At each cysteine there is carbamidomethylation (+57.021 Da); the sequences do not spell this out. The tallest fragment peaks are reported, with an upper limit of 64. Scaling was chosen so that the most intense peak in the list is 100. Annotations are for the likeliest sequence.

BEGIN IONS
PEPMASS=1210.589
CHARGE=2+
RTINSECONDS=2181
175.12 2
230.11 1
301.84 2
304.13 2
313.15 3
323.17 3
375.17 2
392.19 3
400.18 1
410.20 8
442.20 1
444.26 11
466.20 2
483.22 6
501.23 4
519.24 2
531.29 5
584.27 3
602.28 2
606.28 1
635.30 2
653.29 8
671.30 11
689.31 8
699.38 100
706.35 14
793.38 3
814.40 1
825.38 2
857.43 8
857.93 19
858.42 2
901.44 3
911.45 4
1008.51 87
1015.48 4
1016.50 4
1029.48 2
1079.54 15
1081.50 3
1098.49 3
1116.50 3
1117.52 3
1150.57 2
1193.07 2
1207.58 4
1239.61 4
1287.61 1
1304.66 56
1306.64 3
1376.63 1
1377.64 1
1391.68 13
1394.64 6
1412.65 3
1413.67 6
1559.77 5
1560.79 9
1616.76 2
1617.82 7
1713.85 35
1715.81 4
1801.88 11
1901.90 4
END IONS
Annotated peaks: y1 175.12, int(TGA) 230.11, int(GPAS) 313.15, int(PGPA) 323.17, int(PGPAS) 410.20, y4 444.26, b6-H2O 501.23, b6 519.24, y5 531.29, b7-H2O 602.28, b8-H2O 689.31, y7 699.38, y8 814.40, y19++ 857.43, y9 911.45, y10 1008.51, y23++ 1015.48, b12 1029.48, y11 1079.54, b13-H2O 1098.49, b13 1116.50, y12 1150.57, y13 1207.58, y14-NH3 1287.61, y14 1304.66, y15 1391.68, b17-H2O 1394.64, b17 1412.65, y17 1559.77, y19 1713.85, y21 1901.90
What it could be: {"TSTTGATSPGPASPGAAPPDPASPTAR": 0.99}
PTMs: none
Chemical formula: C101H162N30O39
Theoretical neutral mass: 2419.1615 Da
Explained intensity: 73%
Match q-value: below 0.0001
Source protein: Methyltransferase (SMACR_02092, A0A8S8ZKD6)
Residues: 24-50
Taxon: Sordaria macrospora

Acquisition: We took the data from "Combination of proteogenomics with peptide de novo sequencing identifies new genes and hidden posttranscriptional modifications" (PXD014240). Derived from Sordaria macrospora. Sample details: strain: R19027 (wild type); genotype: wild type; genome: PRJNA391581; material: mycelium; time: 7 days; medium: BMM liquid medium; method: trypsin digestion, pH 8. The protease here was trypsin.